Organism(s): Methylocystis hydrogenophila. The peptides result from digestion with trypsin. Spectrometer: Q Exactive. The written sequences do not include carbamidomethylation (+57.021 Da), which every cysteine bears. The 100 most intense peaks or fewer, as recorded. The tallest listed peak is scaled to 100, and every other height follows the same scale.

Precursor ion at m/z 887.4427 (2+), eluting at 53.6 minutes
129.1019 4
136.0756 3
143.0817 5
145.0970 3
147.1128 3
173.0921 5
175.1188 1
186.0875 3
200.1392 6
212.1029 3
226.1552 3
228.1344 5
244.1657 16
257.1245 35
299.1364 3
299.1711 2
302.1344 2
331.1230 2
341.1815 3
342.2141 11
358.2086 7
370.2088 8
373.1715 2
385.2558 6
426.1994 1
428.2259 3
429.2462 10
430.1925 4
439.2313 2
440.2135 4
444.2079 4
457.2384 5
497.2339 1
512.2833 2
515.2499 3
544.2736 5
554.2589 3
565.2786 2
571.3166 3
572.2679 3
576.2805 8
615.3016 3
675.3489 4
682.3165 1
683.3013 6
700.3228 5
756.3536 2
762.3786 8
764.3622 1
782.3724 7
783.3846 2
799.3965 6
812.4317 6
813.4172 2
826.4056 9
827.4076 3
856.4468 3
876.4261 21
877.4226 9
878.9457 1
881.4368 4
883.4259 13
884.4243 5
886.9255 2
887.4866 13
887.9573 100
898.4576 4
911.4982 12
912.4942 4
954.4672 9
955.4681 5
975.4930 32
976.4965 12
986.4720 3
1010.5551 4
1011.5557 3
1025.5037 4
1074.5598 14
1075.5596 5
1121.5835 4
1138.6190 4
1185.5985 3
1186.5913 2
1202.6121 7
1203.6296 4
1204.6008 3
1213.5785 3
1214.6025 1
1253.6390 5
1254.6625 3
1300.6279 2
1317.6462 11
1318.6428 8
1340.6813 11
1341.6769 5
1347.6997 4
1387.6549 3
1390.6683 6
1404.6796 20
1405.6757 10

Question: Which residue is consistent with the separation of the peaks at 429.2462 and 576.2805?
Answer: Here the gap is 147.0343, a match for methionine (M) with oxidation with its residue mass of 147.0354.

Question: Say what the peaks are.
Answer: 257.12 (b3); 975.49 (y9); 876.43 (y8); 1404.68 (y13); 244.17 (y2); 1074.56 (y10); 976.50 (y9 isotope); 911.50 (y9-CH4SO); 1317.65 (y12); 1340.68 (y13-CH4SO); 342.21 (a4); 1405.68 (y13 isotope); 429.25 (y4); 877.42 (y8 isotope); 1318.64 (y12 isotope); 762.38 (y7); 370.21 (b4); 576.28 (y5); 1202.61 (y11); 782.37 (b8-NH3); 358.21 (y3); 200.14 (int NL-CO); 812.43 (y8-CH4SO); 683.30 (b7-NH3); 799.40 (b8); 544.27 (a6); 700.32 (b7); 1075.56 (y10 isotope); 228.13 (int NL); 143.08 (b2); 1341.68 (y13-CH4SO isotope); 457.24 (b5); 675.35 (y6); 129.10 (y1-H2O); 444.21 (int LSDQ); 440.21 (b5-NH3); 912.49 (y9-CH4SO isotope); 881.44 (b9-NH3); 1138.62 (y11-CH4SO); 898.46 (b9); 430.19 (int NLSD); 186.09 (int AN); 1387.65 (y13-NH3); 147.11 (y1); 572.27 (b6); 1185.60 (y11-NH3); 226.16 (y2-H2O); 212.10 (int NP); 341.18 (y3-NH3); 554.26 (b6-H2O); 299.17 (int ANL); 439.23 (b5-H2O); 1300.63 (y12-NH3); 512.28 (y5-CH4SO); 331.12 (int SDQ); 682.32 (b7-H2O)

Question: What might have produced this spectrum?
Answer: AANLSDQVVNSVM[+15.9949]ANPK, near certain

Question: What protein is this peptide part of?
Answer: C-type cytochrome (F7D13_08915, A0ABX6EHB0, Methylocystis rosea), residues 119 to 135 (not unique: other genes encoding it, 1).

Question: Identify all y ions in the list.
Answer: y1, y2, y3, y4, y5, y6, y7, y8, y9, y10, y11, y12 and y13.

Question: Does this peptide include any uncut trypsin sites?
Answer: There are none.